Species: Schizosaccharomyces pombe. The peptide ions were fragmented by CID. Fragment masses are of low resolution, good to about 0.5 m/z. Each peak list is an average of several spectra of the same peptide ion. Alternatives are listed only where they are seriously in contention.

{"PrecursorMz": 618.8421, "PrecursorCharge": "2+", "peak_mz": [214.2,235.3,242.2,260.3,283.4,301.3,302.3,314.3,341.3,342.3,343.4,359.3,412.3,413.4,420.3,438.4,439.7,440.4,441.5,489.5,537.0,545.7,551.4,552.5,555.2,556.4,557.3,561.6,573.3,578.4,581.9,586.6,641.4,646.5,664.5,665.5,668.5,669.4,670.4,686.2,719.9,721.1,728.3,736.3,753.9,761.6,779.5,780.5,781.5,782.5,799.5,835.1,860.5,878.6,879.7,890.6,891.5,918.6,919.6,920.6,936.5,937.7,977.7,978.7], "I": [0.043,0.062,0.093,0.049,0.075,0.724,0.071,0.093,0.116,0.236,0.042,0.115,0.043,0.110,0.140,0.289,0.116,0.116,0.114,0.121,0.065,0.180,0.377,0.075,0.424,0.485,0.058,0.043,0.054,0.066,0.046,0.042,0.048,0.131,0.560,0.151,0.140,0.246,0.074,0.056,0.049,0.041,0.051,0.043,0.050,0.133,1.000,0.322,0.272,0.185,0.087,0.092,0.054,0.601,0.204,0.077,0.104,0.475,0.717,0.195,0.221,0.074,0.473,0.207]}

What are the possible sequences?
QMVVDILHPGK
Estimated confidence: 0.99
Also possible: none

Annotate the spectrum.
ion	m/z
b2-H2O	242.2
b2	260.3
y3	301.3
b3-H2O	341.3
b3-NH3	342.3
b3	359.3
y4-H2O	420.3
y4	438.4
b4-H2O	440.4
y9^2	489.5
y5	551.4
y5+i	552.5
y10^2	555.2
b5	573.3
y6-H2O	646.5
y6	664.5
y6+i	665.5
b6-H2O	668.5
b6-NH3	669.4
b6-NH3+i	670.4
y7	779.5
y7+i	780.5
b7	799.5
y8-H2O	860.5
y8	878.6
y8+i	879.7
b8-H2O	918.6
b8	936.5
y9	977.7
y9+i	978.7

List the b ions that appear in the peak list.
b2, b3, b5, b7 and b8.

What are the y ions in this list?
y3, y4, y5, y6, y7, y8, y9 and y10.

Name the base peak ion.
m/z 779.5 corresponds to y7, i.e. the last 7 residues (DILHPGK), charge 1+.